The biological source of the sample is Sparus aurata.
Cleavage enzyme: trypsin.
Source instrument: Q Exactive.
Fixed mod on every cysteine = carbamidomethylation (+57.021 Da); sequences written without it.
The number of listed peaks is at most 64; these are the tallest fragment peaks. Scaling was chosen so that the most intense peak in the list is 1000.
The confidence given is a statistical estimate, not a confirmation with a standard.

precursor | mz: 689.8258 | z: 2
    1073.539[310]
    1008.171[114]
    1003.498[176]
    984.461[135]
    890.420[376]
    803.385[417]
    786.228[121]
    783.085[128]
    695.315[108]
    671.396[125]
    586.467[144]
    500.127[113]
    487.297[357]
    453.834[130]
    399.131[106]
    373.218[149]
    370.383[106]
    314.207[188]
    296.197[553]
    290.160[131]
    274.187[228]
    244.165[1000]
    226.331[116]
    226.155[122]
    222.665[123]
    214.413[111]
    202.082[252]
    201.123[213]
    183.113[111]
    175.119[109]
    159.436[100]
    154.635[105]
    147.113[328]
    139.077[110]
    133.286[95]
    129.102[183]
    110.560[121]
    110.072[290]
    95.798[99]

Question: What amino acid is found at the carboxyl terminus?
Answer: R, arginine.

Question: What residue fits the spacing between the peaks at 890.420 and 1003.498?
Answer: The gap amounts to 113.078; the matching residue is leucine or isoleucine (L/I) at residue mass 113.084.

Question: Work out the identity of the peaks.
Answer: 175.119 (y1), 202.082 (b2), 274.187 (y2), 803.385 (y7), 890.420 (y8), 1003.498 (y9)

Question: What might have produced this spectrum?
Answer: NSSSLSPTTDDVR
Confidence: 0.99
Other contenders: none found

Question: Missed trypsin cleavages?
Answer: No missed cleavages.

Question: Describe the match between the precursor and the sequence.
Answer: Referenced to the computed m/z of 689.8259, the error is -0.1 ppm.

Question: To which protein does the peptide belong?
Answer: Peptide-N(4)-(N-acetyl-beta-glucosaminyl)asparagine amidase (NGLY1, A0A671WCM9), residues 247 to 259.